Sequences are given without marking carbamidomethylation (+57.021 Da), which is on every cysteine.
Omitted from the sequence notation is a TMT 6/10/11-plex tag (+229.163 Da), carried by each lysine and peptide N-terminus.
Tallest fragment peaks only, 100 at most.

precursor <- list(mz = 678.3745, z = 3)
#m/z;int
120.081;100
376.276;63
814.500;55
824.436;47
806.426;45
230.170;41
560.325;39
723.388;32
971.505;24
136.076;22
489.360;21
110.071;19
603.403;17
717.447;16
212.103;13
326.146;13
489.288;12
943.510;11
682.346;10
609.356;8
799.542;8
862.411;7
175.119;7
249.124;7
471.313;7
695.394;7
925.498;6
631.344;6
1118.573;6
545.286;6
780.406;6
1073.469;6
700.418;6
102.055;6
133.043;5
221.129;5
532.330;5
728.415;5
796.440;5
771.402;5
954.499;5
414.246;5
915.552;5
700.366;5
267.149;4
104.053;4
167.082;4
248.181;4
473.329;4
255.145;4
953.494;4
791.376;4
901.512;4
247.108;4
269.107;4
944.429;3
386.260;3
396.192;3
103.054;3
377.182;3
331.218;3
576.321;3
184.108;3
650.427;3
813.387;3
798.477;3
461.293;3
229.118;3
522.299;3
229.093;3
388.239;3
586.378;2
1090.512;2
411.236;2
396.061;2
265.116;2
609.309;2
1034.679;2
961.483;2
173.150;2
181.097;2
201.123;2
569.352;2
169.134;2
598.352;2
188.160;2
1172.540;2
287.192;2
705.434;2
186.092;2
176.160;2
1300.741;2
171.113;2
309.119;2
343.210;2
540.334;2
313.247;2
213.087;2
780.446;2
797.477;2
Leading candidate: TGTAYTFFTPNNIK - 99%
Elemental formula: C89[13C]8H147N19[15N]2O26 | Precursor error: -0.9 ppm | Intensity explained: 71% | Cleavages seen: 13 of 13 | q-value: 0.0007 | Order taken from the database: none
Peak labels: 376.276 is y(1), 489.360 is y(2), 603.403 is y(3), 717.447 is y(4), 814.500 is y(5), 915.552 is y(6), 331.218 is b(1), 388.239 is b(2), 489.288 is b(3), 560.325 is b(4), 723.388 is b(5), 824.436 is b(6), 971.505 is b(7), 1118.573 is b(8), 586.378 is y(3)-NH3, 700.418 is y(4)-NH3, 797.477 is y(5)-NH3, 806.426 is b(6)-H2O, 953.494 is b(7)-H2O, 461.293 is a(3), 532.330 is a(4), 695.394 is a(5), 796.440 is a(6), 943.510 is a(7), 184.108 is PN-CO internal, 212.103 is PN internal, 221.129 is TF-CO internal, 229.093 is NN internal, 249.124 is TF internal, 326.146 is PNN internal, 396.192 is TFF internal, 120.081 is Imm-F, 136.076 is Imm-Y, 230.170 is tag ion

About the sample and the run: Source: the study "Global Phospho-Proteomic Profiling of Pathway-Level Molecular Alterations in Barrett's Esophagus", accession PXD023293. The sample analysed here came from Homo sapiens. Experimental condition: material: esophageal biopsy; multiplexed: Barrett's esophagus, paired adjacent normal and non-Barrett's control biopsies. Protease: trypsin. Spectra from Q Exactive HF-X. The software merged each recognised isotope cluster into one peak at charge 1.